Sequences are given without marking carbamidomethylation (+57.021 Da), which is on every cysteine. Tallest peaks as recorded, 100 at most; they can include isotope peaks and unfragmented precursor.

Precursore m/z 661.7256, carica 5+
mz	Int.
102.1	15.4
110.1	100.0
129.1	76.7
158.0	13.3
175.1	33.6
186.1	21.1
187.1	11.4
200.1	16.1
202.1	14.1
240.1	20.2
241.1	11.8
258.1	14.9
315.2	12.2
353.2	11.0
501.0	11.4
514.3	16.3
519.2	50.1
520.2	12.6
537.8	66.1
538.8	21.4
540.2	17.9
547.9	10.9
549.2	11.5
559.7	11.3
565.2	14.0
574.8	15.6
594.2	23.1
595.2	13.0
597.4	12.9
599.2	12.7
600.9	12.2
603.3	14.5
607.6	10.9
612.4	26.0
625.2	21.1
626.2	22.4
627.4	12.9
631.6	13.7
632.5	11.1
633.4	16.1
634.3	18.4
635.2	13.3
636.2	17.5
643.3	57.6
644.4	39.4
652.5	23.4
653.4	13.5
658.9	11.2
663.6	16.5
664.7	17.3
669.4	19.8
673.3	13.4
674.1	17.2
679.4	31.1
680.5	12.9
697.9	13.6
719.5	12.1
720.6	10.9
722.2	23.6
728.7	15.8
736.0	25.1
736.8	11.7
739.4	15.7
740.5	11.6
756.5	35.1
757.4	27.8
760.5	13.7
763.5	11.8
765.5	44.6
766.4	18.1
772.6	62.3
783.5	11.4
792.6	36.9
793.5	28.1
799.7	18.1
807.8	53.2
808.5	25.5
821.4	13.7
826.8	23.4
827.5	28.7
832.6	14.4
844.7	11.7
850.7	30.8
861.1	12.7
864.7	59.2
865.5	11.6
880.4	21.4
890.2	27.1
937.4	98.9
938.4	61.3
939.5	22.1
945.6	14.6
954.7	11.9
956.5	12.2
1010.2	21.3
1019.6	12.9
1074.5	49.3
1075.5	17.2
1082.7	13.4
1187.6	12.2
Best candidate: KANAEELASNLKQEGHNLGLLHGDMDQSER
How sure: 99%
Modified residues: none
Chemical formula: C136H222N44O50S
Calculated mass: 3303.5902 Da
Intensity explained: 40%
Backbone bonds with an ion: 18 of 29
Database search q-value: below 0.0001
From protein: ATP-dependent RNA helicase DDX42 (Ddx42, Q810A7)
Protein positions: 508-537
Protein's organism: Mus musculus
Residues whose order the peaks leave open: K1-A2, N3-E5, S9-L11, K12-Q13, N17-L20, Q27-E29
Identified fragments: Imm-H at 110.1, y8+ at 937.4, y9++ at 537.8, y8+ iso1 at 938.4, b6+ at 643.3, y4+ at 519.2, y9+ at 1074.5, y6+ at 765.5, b15++ at 792.6, b7+ at 756.5, y1+ at 175.1, y18+++ or y12++ at 679.4, y23+++ at 850.7, b8+ at 827.5, y16++ at 890.2, y7+ at 880.4, y5+ at 634.3, y6+ iso1 at 766.4, y9+ iso1 at 1075.5, b5+ at 514.3, b2+ at 200.1, y19++ at 1082.7, b16++ at 861.1, y4+ iso1 at 520.2, y10+ at 1187.6, y17++ at 954.7

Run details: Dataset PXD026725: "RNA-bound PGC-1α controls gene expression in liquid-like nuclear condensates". Sample from Mus musculus. Proteolysis: trypsin. Fragments were measured at unit resolution, so match them within 0.5 m/z.